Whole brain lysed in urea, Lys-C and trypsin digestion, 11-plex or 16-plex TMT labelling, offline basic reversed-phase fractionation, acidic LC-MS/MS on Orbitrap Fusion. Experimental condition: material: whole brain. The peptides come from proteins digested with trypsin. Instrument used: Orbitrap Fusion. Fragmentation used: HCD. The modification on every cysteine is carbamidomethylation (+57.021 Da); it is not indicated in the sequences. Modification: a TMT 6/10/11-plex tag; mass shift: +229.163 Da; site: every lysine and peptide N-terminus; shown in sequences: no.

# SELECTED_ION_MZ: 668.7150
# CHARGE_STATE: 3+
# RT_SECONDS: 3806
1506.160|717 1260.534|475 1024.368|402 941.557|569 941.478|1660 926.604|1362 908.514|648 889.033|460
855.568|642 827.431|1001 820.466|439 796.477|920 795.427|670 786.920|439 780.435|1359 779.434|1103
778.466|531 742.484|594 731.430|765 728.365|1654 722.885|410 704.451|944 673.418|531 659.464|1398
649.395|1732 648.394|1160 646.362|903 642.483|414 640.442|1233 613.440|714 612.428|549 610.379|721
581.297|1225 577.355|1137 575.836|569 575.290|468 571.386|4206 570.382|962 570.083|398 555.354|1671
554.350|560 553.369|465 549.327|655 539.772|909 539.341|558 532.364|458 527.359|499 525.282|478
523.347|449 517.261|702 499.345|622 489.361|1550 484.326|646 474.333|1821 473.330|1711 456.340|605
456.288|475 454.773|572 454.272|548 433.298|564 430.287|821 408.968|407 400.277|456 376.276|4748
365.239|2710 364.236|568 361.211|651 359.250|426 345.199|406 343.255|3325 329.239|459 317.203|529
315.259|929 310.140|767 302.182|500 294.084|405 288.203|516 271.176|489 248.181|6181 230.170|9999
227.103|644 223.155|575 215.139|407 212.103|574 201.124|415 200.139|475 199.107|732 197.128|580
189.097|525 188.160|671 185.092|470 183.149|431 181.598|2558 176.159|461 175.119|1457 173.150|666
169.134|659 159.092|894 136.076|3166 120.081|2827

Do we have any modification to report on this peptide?
None to report.

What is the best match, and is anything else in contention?
* MYGFVNHALELLVIR 99%

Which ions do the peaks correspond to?
175.12 y1, 288.20 y2, 613.44 y5, 742.48 y6, 855.57 y7, 926.60 y8, 361.21 b1, 581.30 b3, 728.37 b4, 827.43 b5, 941.48 b6, 539.77 b7^2, 575.29 b8^2, 271.18 y2-NH3, 120.08 imm(F), 136.08 imm(Y), 230.17 tag ion